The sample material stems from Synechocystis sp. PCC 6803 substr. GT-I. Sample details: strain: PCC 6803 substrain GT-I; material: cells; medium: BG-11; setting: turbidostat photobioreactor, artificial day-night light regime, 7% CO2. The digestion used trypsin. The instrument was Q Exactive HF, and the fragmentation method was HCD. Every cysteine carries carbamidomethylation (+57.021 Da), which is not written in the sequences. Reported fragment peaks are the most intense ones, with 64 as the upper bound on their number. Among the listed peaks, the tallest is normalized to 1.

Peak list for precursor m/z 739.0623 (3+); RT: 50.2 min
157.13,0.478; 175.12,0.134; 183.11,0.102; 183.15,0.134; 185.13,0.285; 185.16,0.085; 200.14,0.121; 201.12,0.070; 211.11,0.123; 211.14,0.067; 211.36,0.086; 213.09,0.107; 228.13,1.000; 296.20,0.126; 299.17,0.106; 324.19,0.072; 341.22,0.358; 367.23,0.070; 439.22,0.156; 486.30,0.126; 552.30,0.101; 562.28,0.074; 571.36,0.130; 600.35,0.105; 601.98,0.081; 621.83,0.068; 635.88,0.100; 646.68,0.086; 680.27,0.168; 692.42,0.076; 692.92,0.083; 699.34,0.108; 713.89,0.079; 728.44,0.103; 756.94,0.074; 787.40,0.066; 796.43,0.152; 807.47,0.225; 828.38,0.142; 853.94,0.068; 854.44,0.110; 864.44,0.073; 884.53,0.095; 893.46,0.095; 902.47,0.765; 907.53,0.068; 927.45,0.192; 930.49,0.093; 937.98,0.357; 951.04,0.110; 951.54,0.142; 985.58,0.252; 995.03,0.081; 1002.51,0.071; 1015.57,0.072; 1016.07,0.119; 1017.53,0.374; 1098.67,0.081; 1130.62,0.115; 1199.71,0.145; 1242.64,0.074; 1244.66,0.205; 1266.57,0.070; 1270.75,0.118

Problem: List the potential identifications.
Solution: LNIAPDFSLNISSDKNPTLR
Confidence: near certain, 99%
Other possibilities: -

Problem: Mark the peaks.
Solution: y1 at 175.12 | int. SL-H2O at 183.11 | a2 at 200.14 | int. SL at 201.12 | b2-NH3 at 211.11 | int. PD at 213.09 | b2 at 228.13 | int. NIA at 299.17 | b3-NH3 at 324.19 | b3 at 341.22 | y4 at 486.30 | y5 at 600.35 | y13-H2O 2+ at 713.89 | y6 at 728.44 | y14 2+ at 796.43 | y15 2+ at 853.94 | y15 2+ isotope at 854.44 | y16-H2O 2+ at 893.46 | y16 2+ at 902.47 | y8 at 930.49 | y17 2+ at 937.98 | y9 at 1017.53 | y10 at 1130.62 | y11 at 1244.66
Probable co-eluting peptide: ALESSLTELATITGQKPVVTR (3+), giving b2 at 185.13 | y5 at 571.36 | y8 at 884.53 | y9 at 985.58 | y10 at 1098.67 | y11 at 1199.71 | y12 at 1270.75